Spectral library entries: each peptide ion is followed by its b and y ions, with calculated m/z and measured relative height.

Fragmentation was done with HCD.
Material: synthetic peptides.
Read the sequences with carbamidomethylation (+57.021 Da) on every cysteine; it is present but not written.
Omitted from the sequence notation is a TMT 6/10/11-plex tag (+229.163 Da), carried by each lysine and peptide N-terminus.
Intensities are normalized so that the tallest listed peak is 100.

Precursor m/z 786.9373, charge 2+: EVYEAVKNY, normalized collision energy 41
750.387 100 [b4] / 359.213 99 [b1] / 821.424 72 [b5] /
458.281 60 [b2] / 621.345 40 [b3] / 653.382 29 [y3] /
920.493 25 [b6] / 823.488 14 [y5] / 752.450 13 [y4] /
1115.593 11 [y7] / 952.530 10 [y6] / 639.379 7 [b7++] /
1214.662 6 [y8] / 696.400 3 [b8++]

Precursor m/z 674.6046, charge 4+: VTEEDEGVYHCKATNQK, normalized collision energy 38
654.379 100 [y7++] / 722.908 78 [y8++] / 804.440 58 [y9++] /
989.462 51 [b7] / 803.398 48 [b5] / 482.275 41 [y8+++] /
574.364 27 [y6++] / 1088.531 26 [b8] / 536.629 22 [y9+++] /
932.441 19 [b6] / 618.377 18 [y3] / 688.371 18 [b4] /
559.329 16 [b3] / 719.425 16 [y4] / 376.276 15 [y1] /
882.485 15 [y11++] / 635.985 14 [b12+++] / 790.462 14 [y5] /
504.334 12 [y2] / 631.673 12 [y12+++] / 1251.594 11 [b9] /
329.239 10 [b1] / 430.286 8 [b2] / 588.659 7 [y11+++] /
659.664 5 [b13+++] / 694.830 5 [b10++] / 774.846 5 [b11++] /
789.727 5 [y16+++] / 853.974 5 [y10++] / 569.652 3 [y10+++] /
731.361 3 [b15+++] / 1004.520 3 [y13++]

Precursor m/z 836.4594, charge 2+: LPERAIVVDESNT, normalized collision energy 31
611.871 100 [b9++] / 343.254 45 [b1] / 776.930 41 [b12++] /
676.393 29 [b10++] / 719.909 24 [b11++] / 1329.664 20 [y12] /
554.358 13 [b8++] / 504.824 12 [b7++] / 234.108 6 [y2] /
1008.640 6 [b7] / 1222.736 6 [b9] / 455.290 5 [b6++] /
569.350 5 [b3] / 1107.709 5 [b8] / 909.572 4 [b6] /
1351.778 4 [b10] / 321.140 3 [y3] / 664.278 2 [y6] /
725.451 2 [b4] / 796.488 2 [b5] / 1103.569 2 [y10] /
1438.810 2 [b11] / 120.066 1 [y1] / 565.210 1 [y5]